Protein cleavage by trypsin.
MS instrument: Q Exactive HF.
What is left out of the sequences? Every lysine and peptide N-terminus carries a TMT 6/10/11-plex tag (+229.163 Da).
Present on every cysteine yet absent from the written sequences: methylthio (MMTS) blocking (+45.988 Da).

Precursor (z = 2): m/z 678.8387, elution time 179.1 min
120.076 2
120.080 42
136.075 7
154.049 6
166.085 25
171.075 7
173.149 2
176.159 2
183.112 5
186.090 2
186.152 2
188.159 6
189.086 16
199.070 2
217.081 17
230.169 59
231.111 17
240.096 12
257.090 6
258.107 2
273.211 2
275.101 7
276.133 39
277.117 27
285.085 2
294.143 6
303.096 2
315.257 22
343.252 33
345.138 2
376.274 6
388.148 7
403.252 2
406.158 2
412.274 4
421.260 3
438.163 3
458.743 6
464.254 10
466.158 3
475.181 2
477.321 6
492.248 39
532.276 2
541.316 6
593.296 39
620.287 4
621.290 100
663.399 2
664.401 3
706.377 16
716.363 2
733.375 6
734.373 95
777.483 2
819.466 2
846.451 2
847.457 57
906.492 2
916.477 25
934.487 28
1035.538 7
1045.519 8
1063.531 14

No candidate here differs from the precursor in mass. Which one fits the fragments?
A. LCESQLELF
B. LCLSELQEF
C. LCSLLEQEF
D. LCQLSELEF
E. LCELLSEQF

Answer E: LCELLSEQF. Series b and y, matched ions: 4 for A, 4 for B, 4 for C, 3 for D and 9 for E.

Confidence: high
Labelled peaks:
b3 621.290
b4 734.373
tag ion 230.169
b5 847.457
Imm-F 120.080
a3 593.296
y2-H2O 276.133
b2 492.248
b1 343.252
b6 934.487
y2-NH3 277.117
y1 166.085
b6-H2O 916.477
a1 315.257
internal SE 217.081
internal SE-CO 189.086
a4 706.377
b7 1063.531
internal EQ-H2O 240.096
a2 464.254
b7-H2O 1045.519
a7 1035.538
y2 294.143
a5 819.466
internal SE-H2O 199.070
y3-NH3 406.158
b4-H2O 716.363
a6 906.492
internal SEQ 345.138
internal EQ 258.107